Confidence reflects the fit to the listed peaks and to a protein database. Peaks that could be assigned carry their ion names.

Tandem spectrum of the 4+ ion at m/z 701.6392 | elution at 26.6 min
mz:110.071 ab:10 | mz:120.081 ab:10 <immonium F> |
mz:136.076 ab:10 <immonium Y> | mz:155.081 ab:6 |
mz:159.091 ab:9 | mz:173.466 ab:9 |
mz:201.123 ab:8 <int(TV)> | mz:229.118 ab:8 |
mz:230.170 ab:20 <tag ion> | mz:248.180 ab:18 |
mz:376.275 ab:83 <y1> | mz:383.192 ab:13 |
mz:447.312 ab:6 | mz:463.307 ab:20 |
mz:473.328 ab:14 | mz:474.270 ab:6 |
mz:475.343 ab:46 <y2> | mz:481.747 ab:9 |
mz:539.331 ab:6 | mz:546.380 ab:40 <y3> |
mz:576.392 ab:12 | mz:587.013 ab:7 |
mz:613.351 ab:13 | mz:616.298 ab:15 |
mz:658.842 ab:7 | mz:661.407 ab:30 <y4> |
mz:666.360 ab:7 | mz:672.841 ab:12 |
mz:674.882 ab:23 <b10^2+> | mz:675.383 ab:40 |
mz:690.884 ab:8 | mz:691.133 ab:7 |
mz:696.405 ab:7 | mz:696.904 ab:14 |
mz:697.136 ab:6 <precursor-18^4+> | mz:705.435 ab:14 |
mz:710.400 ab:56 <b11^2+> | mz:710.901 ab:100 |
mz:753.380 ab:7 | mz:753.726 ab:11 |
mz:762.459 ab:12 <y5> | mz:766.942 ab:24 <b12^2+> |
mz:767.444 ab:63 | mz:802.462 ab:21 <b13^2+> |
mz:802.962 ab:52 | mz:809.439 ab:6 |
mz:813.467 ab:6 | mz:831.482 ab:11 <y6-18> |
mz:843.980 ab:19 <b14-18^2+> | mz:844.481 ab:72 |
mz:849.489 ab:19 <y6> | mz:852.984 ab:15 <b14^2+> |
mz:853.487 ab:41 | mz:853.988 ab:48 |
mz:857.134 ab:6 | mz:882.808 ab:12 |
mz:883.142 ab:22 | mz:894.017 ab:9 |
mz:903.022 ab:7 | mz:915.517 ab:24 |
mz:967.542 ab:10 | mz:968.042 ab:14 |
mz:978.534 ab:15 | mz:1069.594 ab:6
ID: [TMT6plex]-TFVRPIYAGNAIATVESTDAVK[TMT6plex], carrying a sodium ion in place of a proton (+21.982 Da) at an undetermined site - probable
Neutral mass: 2802.528 Da

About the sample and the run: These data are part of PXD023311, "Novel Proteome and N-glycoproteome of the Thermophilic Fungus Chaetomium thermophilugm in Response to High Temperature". Sample from Thermochaetoides thermophila. Recorded for this sample: strain: CGMCC 3.17990; material: mycelium; medium: CCM medium; time: 3 days growth; temperature: 30, 50 and 55 °C mixed in one TMT set; fraction: 15. Peptides were produced with trypsin as the protease. Acquisition details: instrument Q Exactive Plus, fragmentation HCD.